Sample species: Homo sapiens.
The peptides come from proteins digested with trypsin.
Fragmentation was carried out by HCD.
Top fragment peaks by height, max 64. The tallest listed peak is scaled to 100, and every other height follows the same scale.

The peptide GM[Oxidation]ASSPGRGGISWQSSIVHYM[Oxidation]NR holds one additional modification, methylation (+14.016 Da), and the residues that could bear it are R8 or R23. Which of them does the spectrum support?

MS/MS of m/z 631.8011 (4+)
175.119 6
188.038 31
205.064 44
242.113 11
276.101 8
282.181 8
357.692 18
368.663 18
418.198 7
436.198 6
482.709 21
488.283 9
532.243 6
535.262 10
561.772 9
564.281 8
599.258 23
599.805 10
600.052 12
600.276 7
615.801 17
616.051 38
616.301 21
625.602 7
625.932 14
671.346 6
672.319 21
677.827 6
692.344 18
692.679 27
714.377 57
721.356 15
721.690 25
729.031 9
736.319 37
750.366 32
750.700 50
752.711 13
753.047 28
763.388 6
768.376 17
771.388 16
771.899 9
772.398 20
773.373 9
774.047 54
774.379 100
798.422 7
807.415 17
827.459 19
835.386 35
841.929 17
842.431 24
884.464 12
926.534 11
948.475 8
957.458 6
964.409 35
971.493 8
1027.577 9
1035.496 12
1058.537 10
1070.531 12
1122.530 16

So it is R8: GM[Oxidation]ASSPGR[Methyl]GGISWQSSIVHYM[Oxidation]NR. Compatible with y(4) at 599.258, y(5) at 736.319 and y(6) at 835.386: R8. Not compatible: R23.

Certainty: 0.99
Matched peaks: 175.119 is y(1) | 205.064 is b(2) | 242.113 is SPG internal | 276.101 is b(3) | 368.663 is y(5)(2+) | 418.198 is y(6)(2+) | 436.198 is y(3) | 535.262 is y(4)-64 | 561.772 is y(9)(2+) | 599.258 is y(4) | 615.801 is p-64(4+) | 616.051 is p-64(4+) 13C | 616.301 is p-64(4+) 13C2 | 672.319 is y(5)-64 | 692.344 is y(18)(3+) | 692.679 is y(18)(3+) 13C | 721.356 is y(19)(3+) | 721.690 is y(19)(3+) 13C | 736.319 is y(5) | 750.366 is y(20)(3+) | 750.700 is y(20)(3+) 13C | 771.388 is y(6)-64 | 774.047 is y(21)(3+) | 774.379 is y(21)(3+) 13C | 835.386 is y(6) | 948.475 is y(7) | 1035.496 is y(8) | 1058.537 is y(9)-64 | 1122.530 is y(9)